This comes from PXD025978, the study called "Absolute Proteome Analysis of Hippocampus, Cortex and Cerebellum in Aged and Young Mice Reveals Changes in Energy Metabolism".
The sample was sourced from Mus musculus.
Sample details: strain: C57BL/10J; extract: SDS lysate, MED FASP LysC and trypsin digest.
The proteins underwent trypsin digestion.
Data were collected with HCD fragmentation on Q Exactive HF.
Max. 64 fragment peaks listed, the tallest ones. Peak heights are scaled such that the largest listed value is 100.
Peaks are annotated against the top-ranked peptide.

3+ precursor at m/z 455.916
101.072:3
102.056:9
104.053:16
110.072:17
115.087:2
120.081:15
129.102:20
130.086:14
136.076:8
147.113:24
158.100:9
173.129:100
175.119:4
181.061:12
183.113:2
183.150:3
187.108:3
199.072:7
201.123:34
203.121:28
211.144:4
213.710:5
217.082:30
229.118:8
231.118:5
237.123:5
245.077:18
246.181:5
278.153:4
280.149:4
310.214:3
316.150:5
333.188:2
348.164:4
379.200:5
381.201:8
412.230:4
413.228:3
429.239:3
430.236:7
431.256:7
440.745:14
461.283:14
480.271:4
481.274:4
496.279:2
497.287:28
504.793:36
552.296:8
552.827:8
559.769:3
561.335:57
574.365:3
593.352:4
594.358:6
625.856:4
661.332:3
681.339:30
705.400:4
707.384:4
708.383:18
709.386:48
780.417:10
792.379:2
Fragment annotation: 561.335 -> y9++, 504.793 -> y8++, 217.082 -> a2+, 147.113 -> y1+, 129.102 -> y1-H2O+, 245.077 -> b2+, 104.053 -> M immonium, 120.081 -> F immonium, 461.283 -> y4+, 130.086 -> y1-NH3+, 102.056 -> E immonium, 552.827 -> y9-NH3++, 431.256 -> y7++, 625.856 -> y10++, 661.332 -> b5+, 574.365 -> y5+, 792.379 -> b6+, 496.279 -> y8-NH3++
Candidate peptides:
1. DELFRMLSARK, confident
PTMs: none
Monoisotopic mass: 1364.7235 Da
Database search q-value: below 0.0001
Protein: Large ribosomal subunit protein uL15m (Mrpl15, Q9CPR5)
Residues: 249-259
Protein's organism: Mus musculus
Observed mass: 1364.726 Da